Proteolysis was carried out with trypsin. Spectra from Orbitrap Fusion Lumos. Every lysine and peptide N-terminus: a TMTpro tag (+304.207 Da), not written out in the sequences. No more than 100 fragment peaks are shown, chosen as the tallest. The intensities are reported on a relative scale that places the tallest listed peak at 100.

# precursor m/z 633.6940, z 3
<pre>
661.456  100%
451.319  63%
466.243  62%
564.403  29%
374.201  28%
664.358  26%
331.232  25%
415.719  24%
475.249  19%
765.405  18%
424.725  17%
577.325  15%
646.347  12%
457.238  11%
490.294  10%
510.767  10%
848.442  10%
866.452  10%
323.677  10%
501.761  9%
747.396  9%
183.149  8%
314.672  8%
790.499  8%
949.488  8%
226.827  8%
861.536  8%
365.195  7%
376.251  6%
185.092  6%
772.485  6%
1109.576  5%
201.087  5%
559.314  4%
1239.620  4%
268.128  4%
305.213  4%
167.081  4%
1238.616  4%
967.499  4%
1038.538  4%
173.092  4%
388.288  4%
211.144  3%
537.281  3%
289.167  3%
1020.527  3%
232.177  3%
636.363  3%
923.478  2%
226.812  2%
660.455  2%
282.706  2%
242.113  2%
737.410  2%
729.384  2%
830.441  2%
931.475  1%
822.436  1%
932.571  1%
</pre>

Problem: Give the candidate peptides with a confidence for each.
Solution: ANSSTTTAAEPLK
Posterior probability: 99%

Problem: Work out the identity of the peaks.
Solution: 451.319: y1 | 564.403: y2 | 282.706: y2(2+) | 661.456: y3 | 331.232: y3(2+) | 790.499: y4 | 861.536: y5 | 932.571: y6 | 376.251: b1 | 490.294: b2 | 577.325: b3 | 664.358: b4 | 765.405: b5 | 866.452: b6 | 967.499: b7 | 1038.538: b8 | 1109.576: b9 | 1238.616: b10 | 772.485: y4-H2O | 559.314: b3-H2O | 646.347: b4-H2O | 747.396: b5-H2O | 848.442: b6-H2O | 949.488: b7-H2O | 1020.527: b8-H2O | 636.363: a4 | 737.410: a5 | 173.092: internal-TA | 183.149: internal-PL-CO | 201.087: internal-AE | 211.144: internal-PL | 305.213: tag ion | 1239.620: b10 isotope

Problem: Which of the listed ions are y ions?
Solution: y1, y2, y3, y4, y5 and y6.

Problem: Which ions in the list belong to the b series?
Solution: b1, b2, b3, b4, b5, b6, b7, b8, b9 and b10.